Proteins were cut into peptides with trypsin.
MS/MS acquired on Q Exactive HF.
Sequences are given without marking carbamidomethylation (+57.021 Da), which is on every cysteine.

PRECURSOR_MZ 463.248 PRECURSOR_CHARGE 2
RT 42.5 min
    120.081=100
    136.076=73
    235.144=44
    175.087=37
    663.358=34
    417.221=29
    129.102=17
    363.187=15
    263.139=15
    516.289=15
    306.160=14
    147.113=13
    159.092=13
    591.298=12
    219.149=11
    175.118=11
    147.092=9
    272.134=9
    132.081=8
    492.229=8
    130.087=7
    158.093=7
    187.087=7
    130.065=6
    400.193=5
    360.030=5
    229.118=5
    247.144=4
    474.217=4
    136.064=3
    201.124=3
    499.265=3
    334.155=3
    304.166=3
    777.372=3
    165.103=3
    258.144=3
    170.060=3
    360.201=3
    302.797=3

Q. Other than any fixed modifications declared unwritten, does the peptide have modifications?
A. None.

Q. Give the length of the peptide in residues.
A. Residues: 9.

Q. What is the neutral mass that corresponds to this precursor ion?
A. 924.481 Da, which is the difference m/z − 1.00728 multiplied by 2.

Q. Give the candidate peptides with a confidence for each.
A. YVFVGAGGR
Confidence: almost certain
Other possibilities: none close

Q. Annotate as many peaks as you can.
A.
120.081: immonium F
136.076: immonium Y
158.093: y1-NH3
175.118: y1
219.149: internal-VF-CO
235.144: a2
247.144: internal-VF
263.139: b2
272.134: y3-NH3
304.166: internal-FVG
360.201: y4
400.193: y5-NH3
417.221: y5
499.265: y6-NH3
516.289: y6
663.358: y7

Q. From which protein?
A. Probable malate:quinone oxidoreductase (mqo, B4F088, Proteus mirabilis), residues 240 to 248.

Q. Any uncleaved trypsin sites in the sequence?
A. It has none.

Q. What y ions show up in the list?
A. y1, y4, y5, y6 and y7.